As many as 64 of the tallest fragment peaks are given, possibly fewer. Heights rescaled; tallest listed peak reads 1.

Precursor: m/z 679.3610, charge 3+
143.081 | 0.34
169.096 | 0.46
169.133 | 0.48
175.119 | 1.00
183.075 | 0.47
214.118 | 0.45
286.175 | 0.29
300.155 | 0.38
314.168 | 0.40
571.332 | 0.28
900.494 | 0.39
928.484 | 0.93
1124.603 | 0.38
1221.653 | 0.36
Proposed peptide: (ac)-SALDTLTAPPVGGPTLAQER - highly likely, 90%
Modified residues: acetylation on the N-terminus | Formula: C88H146N24O31 | Calculated mass: 2035.0586 Da | Intensity explained: 77% | Cleavages seen: 5 of 19 | Measured neutral mass: 2035.061 Da | Residues the ladder does not order: S1-L3, D4-A8, P10-V11, G12-E19
Ion assignments: internal-AP 169.10; y1 175.12; b2-18 183.08; internal-VGG 214.12; a3 286.18; internal-ALD 300.16; b3 314.17; y9 928.48; y11 1124.60; y12 1221.65

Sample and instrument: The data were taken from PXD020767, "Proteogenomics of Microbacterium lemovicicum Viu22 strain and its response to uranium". This sample is of Microbacterium sp. LEw-1055 origin. Sample conditions: strain: Viu22. The sample was digested using trypsin. Instrument for these spectra: Q Exactive HF.